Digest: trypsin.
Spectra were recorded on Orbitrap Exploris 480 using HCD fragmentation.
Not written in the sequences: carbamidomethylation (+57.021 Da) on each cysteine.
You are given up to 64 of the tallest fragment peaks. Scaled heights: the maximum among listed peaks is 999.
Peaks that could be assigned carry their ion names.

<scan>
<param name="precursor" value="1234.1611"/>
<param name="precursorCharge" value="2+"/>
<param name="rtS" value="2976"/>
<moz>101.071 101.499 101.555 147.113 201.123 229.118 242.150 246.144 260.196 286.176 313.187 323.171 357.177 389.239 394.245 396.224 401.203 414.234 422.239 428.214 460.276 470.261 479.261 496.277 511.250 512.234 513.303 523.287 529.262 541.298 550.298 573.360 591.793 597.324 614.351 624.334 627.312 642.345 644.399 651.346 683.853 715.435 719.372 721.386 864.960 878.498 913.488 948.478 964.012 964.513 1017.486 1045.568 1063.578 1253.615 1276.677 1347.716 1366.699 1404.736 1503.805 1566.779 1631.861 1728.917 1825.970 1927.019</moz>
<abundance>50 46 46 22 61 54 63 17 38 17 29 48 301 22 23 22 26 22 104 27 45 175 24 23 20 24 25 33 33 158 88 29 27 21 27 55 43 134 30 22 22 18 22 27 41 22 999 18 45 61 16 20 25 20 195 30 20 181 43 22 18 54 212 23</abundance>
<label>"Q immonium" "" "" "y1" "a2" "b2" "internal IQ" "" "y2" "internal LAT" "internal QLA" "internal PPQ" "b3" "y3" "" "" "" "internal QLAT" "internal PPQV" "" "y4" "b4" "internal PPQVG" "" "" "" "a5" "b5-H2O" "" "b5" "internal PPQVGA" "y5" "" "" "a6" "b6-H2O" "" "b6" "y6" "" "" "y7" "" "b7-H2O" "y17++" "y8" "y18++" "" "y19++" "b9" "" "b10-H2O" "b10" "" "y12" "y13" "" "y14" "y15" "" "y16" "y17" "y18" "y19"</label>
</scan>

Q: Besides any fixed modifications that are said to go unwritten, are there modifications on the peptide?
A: No.

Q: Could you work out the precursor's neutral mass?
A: Multiplying (m/z − 1.00728) by 2 gives a neutral mass of 2466.308 Da.

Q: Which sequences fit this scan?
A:
1. DIQLATPPQVGAPATEYAALAELK 0.99

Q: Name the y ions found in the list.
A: y1, y2, y3, y4, y5, y6, y7, y8, y12, y13, y14, y15, y16, y17, y18 and y19.

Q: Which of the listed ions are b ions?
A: b2, b3, b4, b5, b6, b9 and b10.

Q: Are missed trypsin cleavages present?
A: Zero.